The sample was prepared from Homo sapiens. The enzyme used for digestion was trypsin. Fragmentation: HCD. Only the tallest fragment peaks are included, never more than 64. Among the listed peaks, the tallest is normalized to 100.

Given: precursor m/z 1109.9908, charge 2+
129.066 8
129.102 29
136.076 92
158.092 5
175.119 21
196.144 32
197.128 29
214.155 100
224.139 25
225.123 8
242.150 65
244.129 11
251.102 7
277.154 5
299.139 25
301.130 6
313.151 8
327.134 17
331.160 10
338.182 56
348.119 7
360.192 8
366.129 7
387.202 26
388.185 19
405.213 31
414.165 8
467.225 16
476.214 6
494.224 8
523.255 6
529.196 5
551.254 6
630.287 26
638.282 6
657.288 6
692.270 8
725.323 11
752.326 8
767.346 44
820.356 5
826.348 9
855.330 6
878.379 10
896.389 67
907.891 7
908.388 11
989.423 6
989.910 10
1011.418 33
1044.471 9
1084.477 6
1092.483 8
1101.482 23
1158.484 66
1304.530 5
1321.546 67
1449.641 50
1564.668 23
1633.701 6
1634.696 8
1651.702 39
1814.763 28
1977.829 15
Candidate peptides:
1) QIYYSDKYFDEHYEYR (very high, 99%)
Mods: none | Calculated monoisotopic mass: 2217.9643 Da | Precursor mass error: +1.2 ppm | Explained intensity: 88% | From protein: Cyclin-dependent kinases regulatory subunit 2 (CKS2, P33552) | Residues the ladder does not order: Q1-I2
Ions assigned: 214.155: a(2), 136.076: imm. Y, 896.389: y(6), 1321.546: y(9), 1158.484: y(8), 242.150: b(2), 338.182: y(2), 1449.641: y(10), 767.346: y(5), 1651.702: y(12), 1011.418: y(7), 405.213: b(3), 1814.763: y(13), 387.202: b(3)-H2O, 630.287: y(4), 299.139: internal-YY-CO, 224.139: b(2)-H2O, 1101.482: prec-NH3^2, 1564.668: y(11), 175.119: y(1), 388.185: b(3)-NH3, 327.134: internal-YY, 467.225: y(3), 1977.829: y(14), 725.323: y(10)^2, 908.388: y(13)^2 13C, 244.129: internal-DK, 331.160: internal-SDK, 878.379: y(6)-H2O, 826.348: y(12)^2, 1044.471: b(8)-NH3, 414.165: internal-YYS, 225.123: b(2)-NH3, 1634.696: y(12)-H2O 13C, 494.224: internal-YSDK, 752.326: b(6)-H2O, 313.151: internal-SDK-H2O, 366.129: internal-YSD, 251.102: internal-YS, 907.891: y(13)^2, 348.119: internal-YSD-H2O, 989.423: y(14)^2, 638.282: b(5)-NH3, 551.254: b(4)-NH3, 1633.701: y(12)-H2O, 301.130: internal-HY, 277.154: internal-IY, 158.092: y(1)-NH3, 1304.530: y(9)-NH3, 529.196: internal-YYSD